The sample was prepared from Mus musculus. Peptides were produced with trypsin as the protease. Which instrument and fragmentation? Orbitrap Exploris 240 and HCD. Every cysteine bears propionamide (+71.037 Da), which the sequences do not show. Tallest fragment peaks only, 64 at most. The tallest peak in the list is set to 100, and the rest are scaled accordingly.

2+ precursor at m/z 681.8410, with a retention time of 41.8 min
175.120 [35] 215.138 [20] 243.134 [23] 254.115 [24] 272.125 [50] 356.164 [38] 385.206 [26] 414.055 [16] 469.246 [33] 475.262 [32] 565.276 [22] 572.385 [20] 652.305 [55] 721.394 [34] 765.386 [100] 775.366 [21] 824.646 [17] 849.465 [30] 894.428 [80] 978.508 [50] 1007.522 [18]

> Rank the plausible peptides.
(-17.03)-QMLLELSENFR
P(correct): 99%

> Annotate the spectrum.
175.120: y1; 565.276: y4; 652.305: y5; 765.386: y6; 894.428: y7; 1007.522: y8; 356.164: b3; 469.246: b4; 215.138: int. LE-CO; 243.134: int. LE

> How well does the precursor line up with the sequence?
The deviation from the calculated m/z of 681.8397 is +1.8 ppm.

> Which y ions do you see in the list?
y1, y4, y5, y6, y7 and y8.

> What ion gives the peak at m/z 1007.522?
The identity of the m/z 1007.522 peak is y8: the last 8 residues (LELSENFR), charge 1+.